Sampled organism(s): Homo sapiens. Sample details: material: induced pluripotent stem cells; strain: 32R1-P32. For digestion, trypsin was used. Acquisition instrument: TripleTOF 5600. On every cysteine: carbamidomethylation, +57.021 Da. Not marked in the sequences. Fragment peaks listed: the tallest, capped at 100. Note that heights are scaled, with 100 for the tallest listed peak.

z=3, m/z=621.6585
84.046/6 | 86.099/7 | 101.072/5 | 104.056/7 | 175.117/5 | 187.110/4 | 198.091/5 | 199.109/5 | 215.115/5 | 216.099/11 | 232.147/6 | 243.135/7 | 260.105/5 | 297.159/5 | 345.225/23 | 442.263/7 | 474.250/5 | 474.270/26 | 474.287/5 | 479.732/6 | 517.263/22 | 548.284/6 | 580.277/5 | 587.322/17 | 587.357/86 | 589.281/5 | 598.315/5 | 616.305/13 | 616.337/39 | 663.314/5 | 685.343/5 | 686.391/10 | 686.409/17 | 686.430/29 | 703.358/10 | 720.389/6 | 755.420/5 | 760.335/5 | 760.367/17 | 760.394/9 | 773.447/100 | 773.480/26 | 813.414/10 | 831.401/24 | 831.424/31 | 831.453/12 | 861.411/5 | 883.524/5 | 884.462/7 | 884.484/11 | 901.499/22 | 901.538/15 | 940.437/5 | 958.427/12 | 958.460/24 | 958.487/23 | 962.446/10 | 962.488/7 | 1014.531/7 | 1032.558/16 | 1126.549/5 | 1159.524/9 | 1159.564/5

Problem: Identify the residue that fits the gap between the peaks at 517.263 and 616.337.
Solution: For a gap of 99.074, the match is valine (V), with residue mass 99.068.

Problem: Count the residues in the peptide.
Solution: 17 residues long.

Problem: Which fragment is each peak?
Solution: y7 773.447 | y5 587.357 | b6 616.337 | b8 831.424 | y6 686.430 | y4 474.270 | y3 345.225 | y8 901.499 | b5 517.263 | y9 1032.558 | int. SQ 216.099 | y8-NH3 884.484 | b8-H2O 813.414 | b9 962.446 | b7 703.358 | b11-H2O 1159.524 | int. IE 243.135 | Imm-L/I 86.099 | y9-H2O 1014.531 | Imm-E-H2O 84.046 | b11-H2O++ 580.277 | y2-NH3 215.115 | Imm-Q 101.072 | b6-H2O 598.315 | b11++ 589.281 | int. QM 260.105 | b7-H2O 685.343 | y1 175.117 | int. VS 187.110

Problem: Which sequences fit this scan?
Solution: KTESAVSQMQSVIELGR
P(correct): 0.99
Other possibilities: -

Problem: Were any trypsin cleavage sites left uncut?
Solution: The chain stayed uncut after K1, which makes 1.

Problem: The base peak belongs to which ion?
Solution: Ion y7 is the peak at m/z 773.447: the last 7 residues (SVIELGR), charge 1+.